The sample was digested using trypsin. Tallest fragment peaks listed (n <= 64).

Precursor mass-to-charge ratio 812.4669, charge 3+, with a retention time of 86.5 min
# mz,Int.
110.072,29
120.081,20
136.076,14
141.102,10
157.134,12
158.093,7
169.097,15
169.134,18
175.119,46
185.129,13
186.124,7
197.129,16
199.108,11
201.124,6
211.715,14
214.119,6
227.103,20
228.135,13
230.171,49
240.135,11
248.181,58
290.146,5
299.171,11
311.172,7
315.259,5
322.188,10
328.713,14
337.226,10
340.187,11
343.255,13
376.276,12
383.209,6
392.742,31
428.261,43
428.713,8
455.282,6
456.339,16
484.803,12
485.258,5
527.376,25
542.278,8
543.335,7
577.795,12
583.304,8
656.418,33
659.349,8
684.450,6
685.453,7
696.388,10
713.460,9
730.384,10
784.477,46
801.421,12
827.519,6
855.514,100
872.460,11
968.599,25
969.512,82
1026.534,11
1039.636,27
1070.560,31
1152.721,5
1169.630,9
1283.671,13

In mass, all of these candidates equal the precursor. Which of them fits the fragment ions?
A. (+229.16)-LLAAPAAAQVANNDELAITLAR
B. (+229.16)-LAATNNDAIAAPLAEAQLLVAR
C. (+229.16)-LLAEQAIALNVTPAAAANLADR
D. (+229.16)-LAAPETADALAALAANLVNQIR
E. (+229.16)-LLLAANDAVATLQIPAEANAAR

The answer is C, (+229.16)-LLAEQAIALNVTPAAAANLADR.

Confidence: almost certain, 99%
Ion assignments: 141.102 int(PA-CO) | 157.134 int(LA-CO) | 158.093 y1-NH3 | 169.097 int(PA) | 175.119 y1 | 185.129 int(LA) | 186.124 int(NV-CO) | 199.108 int(TP) | 201.124 int(VT) | 214.119 int(NV) | 228.135 int(LN) | 230.171 cleaved tag | 240.135 int(PAA) | 290.146 y2 | 299.171 int(ALN) | 311.172 int(PAAA) | 315.259 a1 | 343.255 b1 | 456.339 b2 | 485.258 y10++ | 527.376 b3 | 656.418 b4 | 659.349 y6 | 730.384 y7 | 784.477 b5 | 801.421 y8 | 827.519 a6 | 855.514 b6 | 872.460 y9 | 968.599 b7 | 969.512 y10 | 1039.636 b8 | 1070.560 y11 | 1152.721 b9 | 1169.630 y12 | 1283.671 y13